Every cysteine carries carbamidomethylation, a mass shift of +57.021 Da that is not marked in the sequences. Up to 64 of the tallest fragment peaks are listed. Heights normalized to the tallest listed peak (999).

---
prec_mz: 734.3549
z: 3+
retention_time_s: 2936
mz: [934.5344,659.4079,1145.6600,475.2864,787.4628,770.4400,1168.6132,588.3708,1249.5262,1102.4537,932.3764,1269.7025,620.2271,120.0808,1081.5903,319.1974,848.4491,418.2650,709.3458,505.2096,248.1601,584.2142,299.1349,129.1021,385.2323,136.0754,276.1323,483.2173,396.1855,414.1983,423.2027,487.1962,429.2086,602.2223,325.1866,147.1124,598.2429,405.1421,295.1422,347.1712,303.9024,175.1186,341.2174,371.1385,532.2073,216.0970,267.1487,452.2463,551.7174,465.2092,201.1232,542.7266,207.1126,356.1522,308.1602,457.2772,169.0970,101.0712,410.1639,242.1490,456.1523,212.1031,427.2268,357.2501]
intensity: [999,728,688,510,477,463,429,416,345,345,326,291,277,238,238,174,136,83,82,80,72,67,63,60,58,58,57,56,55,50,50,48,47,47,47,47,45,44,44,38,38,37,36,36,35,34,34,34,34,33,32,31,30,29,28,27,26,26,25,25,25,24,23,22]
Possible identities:
#1 AGSTGMDPSQTSFFQALGVATK | 99%
Modified residues: none
Elemental formula: C95H149N25O33S
Intensity explained: 66%
From protein: 60S acidic ribosomal protein P0 (PPAR00522_LOCUS22097, A0A7S0YXH1)
Observed mass: 2200.043 Da
Peak annotations:
y9	934.5344
y7	659.4079
y5	475.2864
y8	787.4628
y8-NH3	770.4400
y6	588.3708
b12-H2O	1102.4537
b10	932.3764
b7	620.2271
imm(F)	120.0808
y3	319.1974
y4	418.2650
b6	505.2096
y2	248.1601
b4-H2O	299.1349
y1-H2O	129.1021
y8-H2O 2+	385.2323
int FQ	276.1323
int PSQT	414.1983
int FFQ	423.2027
b6-H2O	487.1962
b7-H2O	602.2223
y1	147.1124
int TGMD	405.1421
int FF	295.1422
int FQA	347.1712
int ALGV	341.2174
b3	216.0970
int FF-CO	267.1487
y4-NH3 2+	201.1232
b5-H2O	356.1522
y5-H2O	457.2772
a2	101.0712
int ALG	242.1490

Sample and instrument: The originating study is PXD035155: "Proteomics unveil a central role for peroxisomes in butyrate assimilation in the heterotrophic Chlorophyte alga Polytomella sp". Sample from Polytomella sp. SAG 198.80. Recorded for this sample: strain: SAG 198.80; material: cells; medium: HBP medium with butyrate (1 gC/L); time: exponential growth phase. The sample was digested using trypsin. MS used: Q Exactive HF.